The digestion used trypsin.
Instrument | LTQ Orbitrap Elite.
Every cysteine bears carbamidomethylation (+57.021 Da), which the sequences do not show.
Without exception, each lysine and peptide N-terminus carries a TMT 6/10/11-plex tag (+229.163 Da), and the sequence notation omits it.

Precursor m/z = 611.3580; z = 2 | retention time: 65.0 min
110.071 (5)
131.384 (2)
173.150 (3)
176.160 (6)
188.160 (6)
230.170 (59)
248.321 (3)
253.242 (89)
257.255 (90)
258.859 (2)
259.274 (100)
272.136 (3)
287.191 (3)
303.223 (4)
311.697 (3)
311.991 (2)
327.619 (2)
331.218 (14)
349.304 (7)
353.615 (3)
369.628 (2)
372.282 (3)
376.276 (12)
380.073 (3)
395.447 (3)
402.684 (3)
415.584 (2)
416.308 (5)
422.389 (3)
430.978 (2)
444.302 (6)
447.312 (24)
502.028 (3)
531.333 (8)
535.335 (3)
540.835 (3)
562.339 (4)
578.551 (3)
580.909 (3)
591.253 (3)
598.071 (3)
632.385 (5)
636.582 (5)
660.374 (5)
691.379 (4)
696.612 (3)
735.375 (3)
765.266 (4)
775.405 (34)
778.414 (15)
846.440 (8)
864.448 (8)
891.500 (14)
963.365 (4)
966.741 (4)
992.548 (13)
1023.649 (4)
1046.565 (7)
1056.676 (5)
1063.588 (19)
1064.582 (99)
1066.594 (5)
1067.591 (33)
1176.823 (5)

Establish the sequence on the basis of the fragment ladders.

The precursor appears at m/z 611.3580 with charge 2+; its neutral mass is 1220.701 Da.

The y series is read from the C-terminus and starts from water plus a proton (19.018):
y1 376.276: +357.258 = K(+229.16)
y2 447.312: +71.036 = A
y3 562.339: +115.027 = D
y4 691.379: +129.040 = E
y5 778.414: +87.035 = S
y6 891.500: +113.086 = L/I
What remains between the final y ion and the whole peptide (MH+)? 330.21 = T with the terminal +229.16

b series, reading in from the N-terminus, initial value a proton (1.007):
b1 331.218: +330.211 = T with the terminal +229.16
b2 444.302: +113.084 = L/I
b3 531.333: +87.031 = S
b4 660.374: +129.041 = E
b5 775.405: +115.031 = D
b6 846.440: +71.035 = A
From the end of the b ladder to the whole peptide (MH+, less water): 357.26 = K(+229.16)

TLSEDAK, calculated mass 1220.702 Da, is the peptide that was matched. The masses do not tell L from I, so that choice is not read from the ladders.

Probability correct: 0.95
Annotation: 376.276 [y1], 447.312 [y2], 562.339 [y3], 691.379 [y4], 778.414 [y5], 891.500 [y6], 331.218 [b1], 444.302 [b2], 531.333 [b3], 660.374 [b4], 775.405 [b5], 846.440 [b6], 303.223 [a1], 416.308 [a2], 632.385 [a4], 230.170 [cleaved tag]